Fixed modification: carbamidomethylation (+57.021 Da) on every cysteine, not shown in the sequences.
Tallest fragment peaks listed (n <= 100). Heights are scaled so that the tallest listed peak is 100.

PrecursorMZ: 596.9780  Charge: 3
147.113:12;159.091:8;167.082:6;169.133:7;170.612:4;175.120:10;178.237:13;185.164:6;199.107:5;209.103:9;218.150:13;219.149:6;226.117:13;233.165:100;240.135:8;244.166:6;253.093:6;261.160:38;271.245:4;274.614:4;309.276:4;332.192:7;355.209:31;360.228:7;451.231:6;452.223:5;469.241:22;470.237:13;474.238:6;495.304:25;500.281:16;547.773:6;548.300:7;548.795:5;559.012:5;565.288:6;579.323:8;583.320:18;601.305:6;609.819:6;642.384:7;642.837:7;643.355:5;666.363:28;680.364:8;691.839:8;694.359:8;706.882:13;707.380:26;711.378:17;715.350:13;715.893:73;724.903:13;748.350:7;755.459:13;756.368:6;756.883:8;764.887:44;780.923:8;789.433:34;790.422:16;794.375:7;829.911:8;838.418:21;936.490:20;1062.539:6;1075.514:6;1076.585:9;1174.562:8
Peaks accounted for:
* 147.11 = y1 +K
* 218.15 = y2 +A
* 355.21 = y3 +H
* 470.24 = y4 +D
* 583.32 = y5 +I
* 711.38 = y6 +Q
* 936.49 = y8 +PQ
* 715.35 = y12^2
* 764.89 = y13^2 +V
* 838.42 = y14^2 +F
* 261.16 = b2 +LF
* 360.23 = b3 +V
* 452.22 = y4-H2O
* 1062.54 = y10-H3PO4
* 609.82 = y11-H3PO4^2
* 666.36 = y12-H3PO4^2
* 715.89 = y13-H3PO4^2
* 756.37 = y13-NH3^2
* 789.43 = y14-H3PO4^2
* 829.91 = y14-NH3^2
* 755.46 = b7-H3PO4
* 233.17 = a2
* 209.10 = HA internal
* 226.12 = PQ internal
* 253.09 = DH internal
Candidate sequences:
1. LFVIRGS[Phospho]PQQIDHAK, 99%
Formula: C77H126N23O24P
Mass error: +2.1 ppm
Share of listed intensity explained: 59%
Observed mass: 1787.912 Da

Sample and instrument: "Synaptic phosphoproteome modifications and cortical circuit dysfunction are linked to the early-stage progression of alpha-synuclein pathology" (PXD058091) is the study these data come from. This sample is of Mus musculus origin. Recorded for this sample: strain: C57; material: sensorimotor cortex homogenate; treatment: monomeric alpha-synuclein (control); time: 3 months post-injection; extract: phosphopeptide enrichment (PolyMAC). Proteins were digested with trypsin. Spectra from Orbitrap Fusion Lumos, fragmentation method HCD.